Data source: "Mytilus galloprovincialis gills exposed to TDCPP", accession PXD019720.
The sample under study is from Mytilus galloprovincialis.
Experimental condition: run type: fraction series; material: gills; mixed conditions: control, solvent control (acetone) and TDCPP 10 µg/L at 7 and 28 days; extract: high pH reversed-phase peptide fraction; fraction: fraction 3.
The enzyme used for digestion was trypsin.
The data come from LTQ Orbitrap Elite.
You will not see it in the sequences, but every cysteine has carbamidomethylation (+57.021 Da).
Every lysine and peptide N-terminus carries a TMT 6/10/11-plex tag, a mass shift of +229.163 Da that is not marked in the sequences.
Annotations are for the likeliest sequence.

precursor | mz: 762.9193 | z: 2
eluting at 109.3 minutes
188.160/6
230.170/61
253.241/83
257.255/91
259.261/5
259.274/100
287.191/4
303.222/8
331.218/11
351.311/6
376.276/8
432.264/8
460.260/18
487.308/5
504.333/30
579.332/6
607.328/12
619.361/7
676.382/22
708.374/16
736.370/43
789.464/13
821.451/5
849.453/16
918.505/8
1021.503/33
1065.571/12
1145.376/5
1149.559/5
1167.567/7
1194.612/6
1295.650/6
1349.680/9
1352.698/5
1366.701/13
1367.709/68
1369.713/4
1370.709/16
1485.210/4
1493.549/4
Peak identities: 376.276 (y1+) | 504.333 (y2+) | 619.361 (y3+) | 676.382 (y4+) | 789.464 (y5+) | 918.505 (y6+) | 1065.571 (y7+) | 1194.612 (y8+) | 331.218 (b1+) | 460.260 (b2+) | 607.328 (b3+) | 736.370 (b4+) | 849.453 (b5+) | 1021.503 (b7+) | 1149.559 (b8+) | 487.308 (y2-NH3+) | 303.222 (a1+) | 432.264 (a2+) | 579.332 (a3+) | 708.374 (a4+) | 230.170 (intact tag)
Putative peptide: TEFEIGDQK (prob. 99%)
Chemical formula: C62[13C]8H111N13[15N]2O22; Error: +0.2 ppm; Bonds covered: 8 of 8; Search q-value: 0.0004; Source protein: CD80-like immunoglobulin C2-set domain-containing protein (MGAL_10B046992, A0A8B6GVE1); Neutral mass: 1523.824 Da; Residues whose order the peaks leave open: none